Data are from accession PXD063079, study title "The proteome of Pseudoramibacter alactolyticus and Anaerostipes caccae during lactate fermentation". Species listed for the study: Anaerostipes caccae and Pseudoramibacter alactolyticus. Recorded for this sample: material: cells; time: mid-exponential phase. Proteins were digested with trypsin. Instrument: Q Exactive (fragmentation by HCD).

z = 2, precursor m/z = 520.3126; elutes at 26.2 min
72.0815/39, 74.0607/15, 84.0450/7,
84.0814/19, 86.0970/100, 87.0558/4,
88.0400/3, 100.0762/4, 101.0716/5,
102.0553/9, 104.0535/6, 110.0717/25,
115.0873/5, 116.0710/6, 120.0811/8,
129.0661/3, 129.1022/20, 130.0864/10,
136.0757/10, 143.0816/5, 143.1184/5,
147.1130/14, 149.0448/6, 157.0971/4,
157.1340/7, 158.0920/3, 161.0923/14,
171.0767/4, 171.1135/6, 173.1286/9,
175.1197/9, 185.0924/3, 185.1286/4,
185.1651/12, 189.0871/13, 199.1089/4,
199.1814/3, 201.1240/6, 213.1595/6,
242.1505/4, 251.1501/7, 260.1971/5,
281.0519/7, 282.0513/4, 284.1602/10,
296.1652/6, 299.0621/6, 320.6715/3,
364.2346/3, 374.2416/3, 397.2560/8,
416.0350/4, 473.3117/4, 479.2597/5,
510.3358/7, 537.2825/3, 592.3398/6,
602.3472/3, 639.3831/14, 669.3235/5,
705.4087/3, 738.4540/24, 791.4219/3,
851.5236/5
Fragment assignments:
* 147.1130 = y1 +K
* 260.1971 = y2 +L
* 397.2560 = y3 +H
* 510.3358 = y4 +I
* 639.3831 = y5 +E
* 738.4540 = y6 +V
* 189.0871 = b2 +TS
* 129.1022 = y1-H2O
* 130.0864 = y1-NH3
* 171.0767 = b2-H2O
* 284.1602 = b3-H2O
* 74.0607 = a1
* 161.0923 = a2
* 173.1286 = int. SI-CO
* 185.1651 = int. IV-CO
* 201.1240 = int. SI
* 213.1595 = int. IV
* 251.1501 = int. IH
* 364.2346 = int. IHL
* 479.2597 = int. VEIH
* 72.0815 = imm(V)
* 84.0450 = imm(E-H2O)
* 84.0814 = imm(K-NH3)
* 86.0970 = imm(L/I)
* 102.0553 = imm(E)
* 110.0717 = imm(H)
Candidate: TSIVEIHLK (confidence 0.99)
Chemical formula: C47H82N12O14
Monoisotopic mass: 1038.6073 Da
Share of listed intensity explained: 69%
Backbone bonds with an ion: 7 of 8
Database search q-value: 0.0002
Observed mass: 1038.611 Da